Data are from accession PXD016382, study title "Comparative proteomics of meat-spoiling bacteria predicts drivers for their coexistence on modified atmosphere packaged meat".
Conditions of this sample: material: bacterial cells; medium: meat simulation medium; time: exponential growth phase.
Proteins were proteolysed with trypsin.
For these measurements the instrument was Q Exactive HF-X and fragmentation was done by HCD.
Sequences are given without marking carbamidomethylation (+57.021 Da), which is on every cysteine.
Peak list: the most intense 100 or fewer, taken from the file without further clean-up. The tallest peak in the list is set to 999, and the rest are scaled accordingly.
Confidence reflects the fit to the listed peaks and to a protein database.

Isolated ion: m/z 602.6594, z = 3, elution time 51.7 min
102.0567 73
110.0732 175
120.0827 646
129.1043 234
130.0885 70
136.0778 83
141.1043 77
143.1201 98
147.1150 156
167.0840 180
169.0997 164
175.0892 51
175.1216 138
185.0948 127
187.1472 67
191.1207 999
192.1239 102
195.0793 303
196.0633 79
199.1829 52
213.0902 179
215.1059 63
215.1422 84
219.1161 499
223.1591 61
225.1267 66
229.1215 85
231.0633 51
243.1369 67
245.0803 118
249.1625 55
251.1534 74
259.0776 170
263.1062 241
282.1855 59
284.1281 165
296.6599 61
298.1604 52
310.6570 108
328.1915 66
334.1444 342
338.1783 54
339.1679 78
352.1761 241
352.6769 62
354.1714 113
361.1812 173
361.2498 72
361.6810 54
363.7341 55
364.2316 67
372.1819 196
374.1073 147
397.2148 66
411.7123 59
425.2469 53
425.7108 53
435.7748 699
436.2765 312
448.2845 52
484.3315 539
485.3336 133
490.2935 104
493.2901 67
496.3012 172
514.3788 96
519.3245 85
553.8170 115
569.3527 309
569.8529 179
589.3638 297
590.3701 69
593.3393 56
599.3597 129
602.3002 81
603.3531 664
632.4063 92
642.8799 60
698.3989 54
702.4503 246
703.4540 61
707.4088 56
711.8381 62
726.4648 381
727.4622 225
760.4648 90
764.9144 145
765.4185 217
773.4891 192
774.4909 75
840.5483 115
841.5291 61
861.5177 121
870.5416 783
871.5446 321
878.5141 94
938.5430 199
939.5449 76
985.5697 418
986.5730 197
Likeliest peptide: HLMTHTFPDPDLLIR, 0.99
PTMs: none
Theoretical neutral mass: 1804.9294 Da
Mass error: +14.9 ppm
Backbone bonds with an ion: 7 of 14
Order taken from the database: H1-L2, M3-H5, P8-D9, P10-D11
Interpreted peaks:
* 120.0827 = imm F
* 726.4648 = y(6)+
* 352.1761 = b(6)-H2O++
* 727.4622 = y(6)+ isotope
* 938.5430 = y(8)+
* 110.0732 = imm H
* 361.1812 = b(6)++
* 175.1216 = y(1)+
* 310.6570 = b(5)++
* 514.3788 = y(4)+
* 939.5449 = y(8)+ isotope
* 251.1534 = b(2)+
* 352.6769 = b(6)-H2O++ isotope
* 223.1591 = a(2)+
* 363.7341 = y(6)++
* 361.6810 = b(6)++ isotope
* 425.7108 = b(7)-H2O++
Apparently also in the isolation window: AFDPAIVETIK (2+), giving y(1)+ 147.1150, b(2)+ 219.1161, b(3)+ 334.1444, y(3)+ 361.2498, y(4)+ 490.2935, y(5)+ 589.3638, y(6)+ 702.4503, y(7)+ 773.4891, y(8)+ 870.5416, y(9)+ 985.5697